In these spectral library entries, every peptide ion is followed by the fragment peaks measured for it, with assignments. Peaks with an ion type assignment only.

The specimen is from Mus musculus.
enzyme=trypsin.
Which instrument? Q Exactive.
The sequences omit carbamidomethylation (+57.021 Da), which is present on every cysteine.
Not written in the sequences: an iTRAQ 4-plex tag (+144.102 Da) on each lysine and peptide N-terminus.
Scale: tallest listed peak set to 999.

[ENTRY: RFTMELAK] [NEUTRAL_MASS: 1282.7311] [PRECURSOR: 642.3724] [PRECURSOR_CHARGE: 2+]
291.215 <999> y(1)
633.861 <567> precursor-17(2+)
362.252 <489> y(2)
145.108 <402> intact tag
809.411 <337> b(5)
983.535 <266> y(7)
475.336 <259> y(3)
120.081 <242> F immonium
792.382 <204> b(5)-17
633.367 <171> precursor-18(2+)
965.534 <159> y(7)-18
993.530 <149> b(7)
735.420 <128> y(5)
836.468 <121> y(6)
604.380 <120> y(4)
922.493 <109> b(6)
781.415 <107> a(5)
532.301 <88> b(3)-17
663.343 <87> b(4)-17
431.251 <71> b(2)-17
Certainty: near certain

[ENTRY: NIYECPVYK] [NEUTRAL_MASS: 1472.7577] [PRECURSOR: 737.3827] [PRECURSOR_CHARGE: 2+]
454.278 <999> y(2)
259.152 <889> b(1)
291.215 <821> y(1)
650.399 <636> y(4)
145.109 <411> intact tag
372.236 <392> b(2)
344.241 <190> a(2)
664.343 <188> b(4)
357.159 <184> CPV internal
136.076 <171> Y immonium
810.430 <167> y(5)
535.300 <164> b(3)
507.308 <131> a(3)
231.157 <129> a(1)
169.134 <126> PV-28 internal
824.373 <108> b(5)
553.347 <100> y(3)
1102.536 <94> y(7)
453.143 <84> YEC internal
197.129 <82> PV internal
133.043 <81> C(cam) immonium
939.473 <73> y(6)
290.080 <69> EC internal
293.113 <65> YE internal
796.380 <63> a(5)
793.408 <49> y(5)-17
258.090 <45> CP internal
921.457 <42> y(6)-18
360.191 <33> PVY internal
Certainty: near certain

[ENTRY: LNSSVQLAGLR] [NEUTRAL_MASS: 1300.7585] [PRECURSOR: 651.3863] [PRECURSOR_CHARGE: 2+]
1044.580 <999> y(10)
175.119 <563> y(1)
145.108 <511> intact tag
930.536 <405> y(9)
843.505 <255> y(8)
258.193 <217> b(1)
773.428 <212> b(6)
756.473 <200> y(7)
657.405 <181> y(6)
528.288 <145> b(4)-18
627.359 <137> b(5)-18
158.092 <128> y(1)-17
230.198 <120> a(1)
1027.559 <120> y(10)-17
441.258 <109> b(3)-18
546.300 <108> b(4)
416.262 <105> y(4)
529.346 <100> y(5)
345.225 <98> y(3)
372.236 <96> b(2)
459.268 <94> b(3)
642.877 <91> precursor-17(2+)
645.370 <84> b(5)
886.512 <77> b(7)
242.150 <73> QL internal
328.198 <68> y(3)-17
399.234 <68> y(4)-17
431.273 <67> a(3)
1026.570 <56> y(10)-18
640.378 <49> y(6)-17
228.134 <49> VQ internal
315.166 <48> SVQ internal
Certainty: near certain

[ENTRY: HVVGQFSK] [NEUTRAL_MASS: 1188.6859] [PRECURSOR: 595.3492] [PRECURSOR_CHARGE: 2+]
291.215 <999> y(1)
145.108 <460> intact tag
809.465 <355> y(6)
378.247 <349> y(2)
710.396 <341> y(5)
110.071 <288> H immonium
908.532 <219> y(7)
525.317 <204> y(3)
282.168 <192> b(1)
381.236 <170> b(2)
120.081 <61> F immonium
Certainty: near certain